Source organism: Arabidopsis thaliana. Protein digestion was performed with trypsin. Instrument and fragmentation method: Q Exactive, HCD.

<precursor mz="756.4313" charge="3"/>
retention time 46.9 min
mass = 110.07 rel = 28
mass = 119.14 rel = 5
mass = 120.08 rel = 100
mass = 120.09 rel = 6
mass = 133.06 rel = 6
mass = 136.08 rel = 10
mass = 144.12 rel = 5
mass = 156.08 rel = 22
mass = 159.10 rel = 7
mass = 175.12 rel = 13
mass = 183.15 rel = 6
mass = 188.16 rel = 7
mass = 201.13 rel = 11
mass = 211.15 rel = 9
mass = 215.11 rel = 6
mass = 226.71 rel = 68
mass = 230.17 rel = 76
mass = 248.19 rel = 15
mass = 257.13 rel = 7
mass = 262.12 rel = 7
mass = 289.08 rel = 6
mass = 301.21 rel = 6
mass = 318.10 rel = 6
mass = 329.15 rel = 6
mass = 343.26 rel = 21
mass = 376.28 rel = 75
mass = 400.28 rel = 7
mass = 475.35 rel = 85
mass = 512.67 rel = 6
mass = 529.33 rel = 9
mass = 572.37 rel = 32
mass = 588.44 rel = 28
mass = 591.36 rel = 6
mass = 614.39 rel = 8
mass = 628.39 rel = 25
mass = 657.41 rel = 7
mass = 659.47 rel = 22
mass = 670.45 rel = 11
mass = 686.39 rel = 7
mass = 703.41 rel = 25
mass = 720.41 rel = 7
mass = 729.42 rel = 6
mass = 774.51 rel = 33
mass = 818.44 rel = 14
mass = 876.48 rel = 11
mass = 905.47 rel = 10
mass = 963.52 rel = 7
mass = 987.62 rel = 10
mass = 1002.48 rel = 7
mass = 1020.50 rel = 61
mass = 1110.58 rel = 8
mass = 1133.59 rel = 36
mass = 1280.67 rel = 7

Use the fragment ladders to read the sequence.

The 3+ precursor ion, m/z 756.4313, has neutral mass 2266.272 Da.

Reading the y ions from the C-terminus, with water plus a proton (19.018) as the start:
y1 376.28: +357.26 = K(+229.16)
y2 475.35: +99.07 = V
y3 588.44: +113.09 = L/I
y4 659.47: +71.03 = A
y5 774.51: +115.04 = D
y 987.62: +213.11 = perhaps G + R, or N + V (order unknown)
Whole peptide (MH+) minus the last y ion: 1279.66 = unidentified residues

b ions read from the N-terminal end; the starting point is a proton (1.007):
b1 343.26: +342.25 = L/I with the terminal +229.16
b3 572.37: +229.11 = perhaps Q + T (order unknown)
b4 703.41: +131.04 = M
b5 818.44: +115.03 = maybe D
b6 905.47: +87.03 = S
b7 1020.50: +115.03 = D
b8 1133.59: +113.09 = L/I
b9 1280.67: +147.08 = F

That gives (+229.16)-L[229.11]M[115.03]SDLF[213.11]DALVK(+229.16); these steps do not settle the rest. Any L could be I.

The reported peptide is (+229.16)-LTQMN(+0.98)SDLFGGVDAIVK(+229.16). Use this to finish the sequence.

229.11: TQ, 229.106 by calculation
115.03: N(+0.98), 115.027 by calculation
213.11: GGV, 213.111 by calculation
Its calculated mass is 2266.228 Da, and the precursor gives 2266.272.

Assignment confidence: 0.99
Explained peaks: 376.28 y1 | 475.35 y2 | 588.44 y3 | 659.47 y4 | 774.51 y5 | 987.62 y8 | 343.26 b1 | 572.37 b3 | 703.41 b4 | 818.44 b5 | 905.47 b6 | 1020.50 b7 | 1133.59 b8 | 1280.67 b9 | 686.39 b4-NH3 | 215.11 internal VD | 262.12 internal FGG | 318.10 internal N(+0.98)SD | 329.15 internal GGVD | 120.08 imm. F | 230.17 tag ion